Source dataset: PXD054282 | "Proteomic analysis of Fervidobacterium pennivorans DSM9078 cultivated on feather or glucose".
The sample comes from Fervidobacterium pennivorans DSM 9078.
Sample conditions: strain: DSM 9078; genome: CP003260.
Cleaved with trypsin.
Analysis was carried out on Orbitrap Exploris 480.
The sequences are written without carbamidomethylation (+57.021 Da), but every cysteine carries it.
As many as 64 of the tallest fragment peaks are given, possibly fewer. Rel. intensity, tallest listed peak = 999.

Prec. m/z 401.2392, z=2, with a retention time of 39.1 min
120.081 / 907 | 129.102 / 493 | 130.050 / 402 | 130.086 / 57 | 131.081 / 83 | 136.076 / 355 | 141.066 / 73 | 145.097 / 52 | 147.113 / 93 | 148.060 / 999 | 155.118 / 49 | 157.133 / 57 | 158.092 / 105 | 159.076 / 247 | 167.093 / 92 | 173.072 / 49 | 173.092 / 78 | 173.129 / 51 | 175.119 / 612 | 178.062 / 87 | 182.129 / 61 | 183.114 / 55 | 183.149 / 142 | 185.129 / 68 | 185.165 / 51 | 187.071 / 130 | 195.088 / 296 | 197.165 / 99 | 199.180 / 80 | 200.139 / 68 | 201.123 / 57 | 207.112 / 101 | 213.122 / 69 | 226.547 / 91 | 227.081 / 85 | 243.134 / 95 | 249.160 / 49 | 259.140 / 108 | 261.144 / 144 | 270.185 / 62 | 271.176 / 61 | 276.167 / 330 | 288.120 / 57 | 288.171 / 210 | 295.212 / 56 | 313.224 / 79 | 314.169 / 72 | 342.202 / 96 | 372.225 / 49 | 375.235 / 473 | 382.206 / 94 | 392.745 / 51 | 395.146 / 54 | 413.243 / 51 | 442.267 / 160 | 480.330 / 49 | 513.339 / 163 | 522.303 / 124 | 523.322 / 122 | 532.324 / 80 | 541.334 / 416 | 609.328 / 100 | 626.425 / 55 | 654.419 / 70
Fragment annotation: 130.050: y1-H2O, 148.060: y1, 182.129: b2-H2O, 183.114: b2-NH3, 200.139: b2, 213.122: b4-NH3 2+, 243.134: y2-H2O, 261.144: y2, 295.212: b3-H2O, 313.224: b3, 314.169: int ALE, 342.202: y3-H2O, 442.267: b4, 513.339: a5, 523.322: b5-H2O, 541.334: b5, 626.425: a6, 654.419: b6
Possible peptides:
- KALEVLE: 0.35
- KAIEVLE: 0.30
- KALEVIE: 0.30
Leucine and isoleucine cannot be told apart here.
Observed mass: 800.464 Da